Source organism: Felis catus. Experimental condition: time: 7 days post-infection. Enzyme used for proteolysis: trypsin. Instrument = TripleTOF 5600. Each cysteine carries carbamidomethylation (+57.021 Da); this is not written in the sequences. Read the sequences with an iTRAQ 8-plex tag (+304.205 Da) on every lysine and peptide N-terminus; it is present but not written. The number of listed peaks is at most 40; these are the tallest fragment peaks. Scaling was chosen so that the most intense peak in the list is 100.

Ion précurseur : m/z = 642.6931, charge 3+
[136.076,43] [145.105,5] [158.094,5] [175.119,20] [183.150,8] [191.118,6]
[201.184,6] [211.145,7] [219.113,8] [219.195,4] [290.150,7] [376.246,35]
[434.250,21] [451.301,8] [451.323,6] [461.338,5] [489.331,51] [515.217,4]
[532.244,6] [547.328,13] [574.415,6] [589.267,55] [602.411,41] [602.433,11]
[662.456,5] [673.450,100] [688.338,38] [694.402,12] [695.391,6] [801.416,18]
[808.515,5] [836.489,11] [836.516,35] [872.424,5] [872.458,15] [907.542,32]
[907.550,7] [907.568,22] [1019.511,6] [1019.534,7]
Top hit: ALLAYAFALVGNQDR
ID confidence: 99%
Chemical formula: C81[13C]7H140N23[15N]O24 | Calculated monoisotopic mass: 1925.0678 Da | Share of listed intensity explained: 74% | Backbone bonds with an ion: 13 of 14 | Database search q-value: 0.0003 | Taxon: Felis catus | Neutral mass: 1925.057 Da
Annotation:
ion	m/z
immonium Y	136.076
y1-NH3	158.094
y1	175.119
internal-AF-CO	191.118
internal-AF	219.113
y2	290.150
b1	376.246
a2	461.338
b2	489.331
y4-NH3	515.217
y4	532.244
a3	574.415
y5	589.267
b3	602.411
b4	673.450
y6	688.338
y7	801.416
a5	808.515
b5	836.516
y8	872.458
b6	907.550
y9	1019.534